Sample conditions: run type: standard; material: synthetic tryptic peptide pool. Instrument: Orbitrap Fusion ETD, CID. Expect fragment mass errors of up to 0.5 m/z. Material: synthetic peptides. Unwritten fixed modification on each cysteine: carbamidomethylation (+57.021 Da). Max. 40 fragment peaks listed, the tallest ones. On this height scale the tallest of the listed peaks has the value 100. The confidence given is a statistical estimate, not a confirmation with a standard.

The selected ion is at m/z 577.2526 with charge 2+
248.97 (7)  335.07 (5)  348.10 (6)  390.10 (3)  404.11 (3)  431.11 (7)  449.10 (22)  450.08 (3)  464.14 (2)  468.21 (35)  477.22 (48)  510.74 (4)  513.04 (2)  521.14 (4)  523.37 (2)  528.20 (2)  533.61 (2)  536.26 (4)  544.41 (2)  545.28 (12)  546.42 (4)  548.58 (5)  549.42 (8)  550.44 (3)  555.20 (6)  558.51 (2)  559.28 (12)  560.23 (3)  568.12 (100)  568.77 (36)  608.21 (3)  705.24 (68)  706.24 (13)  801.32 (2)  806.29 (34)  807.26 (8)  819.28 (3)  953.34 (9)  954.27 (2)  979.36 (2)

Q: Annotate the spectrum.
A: 335.07: y2 +CR, 464.14: y3 +E, 521.14: y4 +G, 608.21: y5 +S, 705.24: y6 +P, 806.29: y7 +T, 953.34: y8 +M(ox), 477.22: y8++, 533.61: y9++ +L, 348.10: b3 +SLM(ox), 449.10: b4 +T, 819.28: b8, 979.36: b9 +C, 468.21: y8-H2O++, 431.11: b4-H2O, 528.20: b5-H2O, 801.32: b8-H2O, 568.12: precursor-H2O++, 450.08: b4 isotope, 706.24: y6 isotope, 807.26: y7 isotope, 954.27: y8 isotope

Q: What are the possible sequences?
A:
#1 SLM(ox)TPSGECR [high]

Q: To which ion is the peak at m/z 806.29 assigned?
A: The peak at m/z 806.29 is the ion y7, which here means the last 7 residues (TPSGECR), charge 1+.

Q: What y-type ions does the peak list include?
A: y2, y3, y4, y5, y6, y7, y8 and y9.

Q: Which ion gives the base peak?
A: The ion precursor-H2O++ gives the peak at m/z 568.12; it corresponds to the whole peptide after loss of water.

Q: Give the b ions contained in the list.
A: b3, b4, b8 and b9.